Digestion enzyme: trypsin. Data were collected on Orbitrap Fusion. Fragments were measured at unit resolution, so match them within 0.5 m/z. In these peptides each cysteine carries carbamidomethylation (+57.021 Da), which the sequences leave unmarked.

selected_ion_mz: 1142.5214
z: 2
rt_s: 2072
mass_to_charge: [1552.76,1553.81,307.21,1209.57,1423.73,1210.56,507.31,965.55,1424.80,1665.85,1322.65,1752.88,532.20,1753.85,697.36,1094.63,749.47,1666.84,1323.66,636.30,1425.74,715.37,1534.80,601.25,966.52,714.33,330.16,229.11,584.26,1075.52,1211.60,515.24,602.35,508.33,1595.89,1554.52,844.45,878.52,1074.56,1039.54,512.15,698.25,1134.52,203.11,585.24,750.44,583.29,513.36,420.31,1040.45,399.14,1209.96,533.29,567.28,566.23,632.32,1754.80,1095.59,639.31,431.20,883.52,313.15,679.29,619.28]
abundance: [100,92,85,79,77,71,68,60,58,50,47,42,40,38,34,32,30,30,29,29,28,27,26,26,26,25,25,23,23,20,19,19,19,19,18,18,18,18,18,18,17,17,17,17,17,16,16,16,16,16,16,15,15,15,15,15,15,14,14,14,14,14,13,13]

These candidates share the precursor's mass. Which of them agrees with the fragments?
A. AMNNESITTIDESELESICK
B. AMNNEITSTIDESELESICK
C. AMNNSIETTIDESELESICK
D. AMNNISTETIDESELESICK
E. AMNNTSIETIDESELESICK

Option E, AMNNTSIETIDESELESICK. Totals of matched b and y ions: 14 for A, 14 for B, 15 for C, 15 for D and 19 for E.

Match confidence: 99%
Assignments:
1552.76  y13
1553.81  y13 13C
307.21  y2
1209.57  y10
1423.73  y12
507.31  y4
965.55  y8
1424.80  y12 13C
1665.85  y14
1322.65  y11
1752.88  y15
532.20  b5
1753.85  y15 13C
1094.63  y9
749.47  y6
1666.84  y14 13C
1323.66  y11 13C
636.30  y5
715.37  b7-NH3
1534.80  y13-H2O
601.25  b6-H2O
966.52  y8 13C
714.33  b7-H2O
1075.52  b10
515.24  b5-NH3
508.33  y4 13C
844.45  b8-NH3
878.52  y7
203.11  b2
750.44  y6 13C
420.31  y3
533.29  b5 13C
1095.59  y9 13C
431.20  b4
619.28  b6